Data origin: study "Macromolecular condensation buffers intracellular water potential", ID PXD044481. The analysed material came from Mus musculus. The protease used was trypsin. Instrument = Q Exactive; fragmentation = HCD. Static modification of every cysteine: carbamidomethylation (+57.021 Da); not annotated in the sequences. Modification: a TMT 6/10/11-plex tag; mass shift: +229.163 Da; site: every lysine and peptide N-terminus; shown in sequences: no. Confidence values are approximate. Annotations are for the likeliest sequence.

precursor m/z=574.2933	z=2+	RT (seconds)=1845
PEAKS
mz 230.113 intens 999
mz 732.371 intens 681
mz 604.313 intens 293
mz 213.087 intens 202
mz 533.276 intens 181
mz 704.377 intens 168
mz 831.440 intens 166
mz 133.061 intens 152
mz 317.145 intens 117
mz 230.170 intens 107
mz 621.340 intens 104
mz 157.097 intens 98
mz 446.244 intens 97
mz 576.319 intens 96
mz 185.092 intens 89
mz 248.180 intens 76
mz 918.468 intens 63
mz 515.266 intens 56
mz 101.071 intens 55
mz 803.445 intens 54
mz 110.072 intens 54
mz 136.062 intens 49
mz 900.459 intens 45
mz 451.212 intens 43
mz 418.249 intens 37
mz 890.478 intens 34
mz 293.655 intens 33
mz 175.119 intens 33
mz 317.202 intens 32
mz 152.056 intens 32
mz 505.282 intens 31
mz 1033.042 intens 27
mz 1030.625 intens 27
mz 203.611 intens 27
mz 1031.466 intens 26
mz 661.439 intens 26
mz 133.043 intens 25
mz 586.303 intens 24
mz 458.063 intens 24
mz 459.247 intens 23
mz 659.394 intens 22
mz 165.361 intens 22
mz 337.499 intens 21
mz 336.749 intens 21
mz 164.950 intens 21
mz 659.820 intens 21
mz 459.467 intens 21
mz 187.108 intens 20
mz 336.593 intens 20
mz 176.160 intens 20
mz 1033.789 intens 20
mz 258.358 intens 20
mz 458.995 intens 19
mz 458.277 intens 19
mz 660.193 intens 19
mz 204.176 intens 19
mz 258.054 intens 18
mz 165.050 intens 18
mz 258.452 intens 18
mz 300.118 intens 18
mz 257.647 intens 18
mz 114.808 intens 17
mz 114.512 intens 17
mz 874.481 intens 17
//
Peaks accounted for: imm(Q) at 101.071, y1 at 133.061, int SP-CO at 157.097, int SP at 185.092, int VS at 187.108, y2-NH3 at 213.087, y2 at 230.113, tag ion at 230.170, y3-NH3 at 300.118, y3 at 317.145, b1 at 317.202, a2 at 418.249, b2 at 446.244, a3 at 505.282, b3-H2O at 515.266, b3 at 533.276, a4 at 576.319, b4-H2O at 586.303, b4 at 604.313, a5 at 704.377, b5 at 732.371, a6 at 803.445, b6 at 831.440, a7 at 890.478, b7-H2O at 900.459, b7 at 918.468
Match: SESAQVSPN
Certainty: high, 99%
Modified residues: only the fixed ones; Calculated monoisotopic mass: 1146.5720 Da; Mass error: +0.1 ppm; Share of listed intensity explained: 79%; Precursor neutral mass: 1146.572 Da; Order not shown by the fragments: none